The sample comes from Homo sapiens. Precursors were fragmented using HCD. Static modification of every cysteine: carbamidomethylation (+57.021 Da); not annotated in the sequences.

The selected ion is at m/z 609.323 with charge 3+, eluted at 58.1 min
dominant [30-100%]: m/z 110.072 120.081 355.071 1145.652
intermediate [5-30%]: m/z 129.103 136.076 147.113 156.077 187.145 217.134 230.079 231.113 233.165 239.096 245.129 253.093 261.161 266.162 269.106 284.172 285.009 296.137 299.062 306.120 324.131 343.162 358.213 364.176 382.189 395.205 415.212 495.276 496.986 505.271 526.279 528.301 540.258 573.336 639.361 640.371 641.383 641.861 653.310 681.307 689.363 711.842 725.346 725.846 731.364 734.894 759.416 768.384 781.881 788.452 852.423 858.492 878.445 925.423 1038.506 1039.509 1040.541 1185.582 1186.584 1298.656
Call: (-17.03)-QFVADHPFLFLIMHK
Match probability: 0.99
Monoisotopic mass: 1824.9385 Da | Explained intensity: 63% | Bonds covered: 10 of 14 | Precursor neutral mass: 1824.947 Da | Order taken from the database: Q1-V3, A4-D5, P7-F8
Fragment matches:
120.081: Imm-F
110.072: Imm-H
1145.652: y9
231.113: a2
415.212: y3
284.172: y2
528.301: y4
641.383: y5
324.131: internal ADH
925.423: b8
788.452: y6
245.129: internal PF
681.307: b6
1039.509: b9 iso1
266.162: y2-H2O
253.093: internal DH
358.213: internal PFL
734.894: y12++
1038.506: b9
382.189: internal HPF
129.103: y1-H2O
217.134: internal PF-CO
269.106: internal MH
1185.582: b10
233.165: internal FL-CO
147.113: y1
641.861: y10++
573.336: y9++
261.161: internal FL
495.276: internal HPFL
653.310: a6
1298.656: b11